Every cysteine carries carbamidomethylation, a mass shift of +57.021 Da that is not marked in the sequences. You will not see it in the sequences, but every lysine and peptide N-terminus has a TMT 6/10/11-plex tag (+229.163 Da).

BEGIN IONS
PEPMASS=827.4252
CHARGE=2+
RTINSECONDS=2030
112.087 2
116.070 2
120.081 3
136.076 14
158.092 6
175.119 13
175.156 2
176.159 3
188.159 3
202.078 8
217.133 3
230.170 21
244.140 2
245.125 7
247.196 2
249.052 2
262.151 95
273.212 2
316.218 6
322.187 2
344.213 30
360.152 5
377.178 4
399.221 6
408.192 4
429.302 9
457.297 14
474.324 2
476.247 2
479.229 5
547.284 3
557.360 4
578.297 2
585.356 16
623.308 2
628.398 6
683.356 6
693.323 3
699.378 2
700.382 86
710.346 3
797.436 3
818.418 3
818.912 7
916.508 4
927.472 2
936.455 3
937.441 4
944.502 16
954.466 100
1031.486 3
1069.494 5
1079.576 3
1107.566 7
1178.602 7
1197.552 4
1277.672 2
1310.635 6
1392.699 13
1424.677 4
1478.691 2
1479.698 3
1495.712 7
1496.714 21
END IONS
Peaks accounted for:
175.119  y1 +R
262.151  y2 +S
377.178  y3 +D
476.247  y4 +V
547.284  y5 +A
710.346  y6 +Y
954.466  y8 +PF
1069.494  y9 +D
1197.552  y10 +Q
1310.635  y11 +L
344.213  b1 +N
457.297  b2 +L
585.356  b3 +Q
700.382  b4 +D
797.436  b5 +P
944.502  b6 +F
1107.566  b7 +Y
1178.602  b8 +A
1277.672  b9 +V
1392.699  b10 +D
158.092  y1-NH3
244.140  y2-H2O
245.125  y2-NH3
360.152  y3-NH3
693.323  y6-NH3
936.455  y8-H2O
937.441  y8-NH3
683.356  b4-NH3
927.472  b6-NH3
316.218  a1
429.302  a2
557.360  a3
916.508  a6
1079.576  a7
818.418  prec-H2O++
818.912  prec-NH3++
408.192  internal PFY
479.229  internal PFYA
578.297  internal PFYAV
112.087  Imm-R-NH3
120.081  Imm-F
136.076  Imm-Y
230.170  intact tag
Ranked matches:
#1 NLQDPFYAVDSR, 99%
Modified residues: only the fixed ones; Formula: C71[13C]4H113N18[15N]O23; Monoisotopic mass: 1652.8361 Da; Precursor mass error: -0.2 ppm; Explained intensity: 87%; Cleavages seen: 11 of 11; Measured neutral mass: 1652.836 Da; Order not shown by the fragments: none

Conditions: Organism: Chryseobacterium sp. P567. Cells lysed in 8 M urea/1% SDS with sonication, BCA quantified, reduced, alkylated, digested; peptides TMT-labelled, pooled, fractionated by high-pH C18 UPLC; fractions analysed on Orbitrap Exploris 480. Recorded for this sample: strain: WX1; material: cells; time: 24 h; medium: doxycycline degradation medium. Protease used: trypsin. The instrument in this experiment was Orbitrap Exploris 480; ions were fragmented by HCD.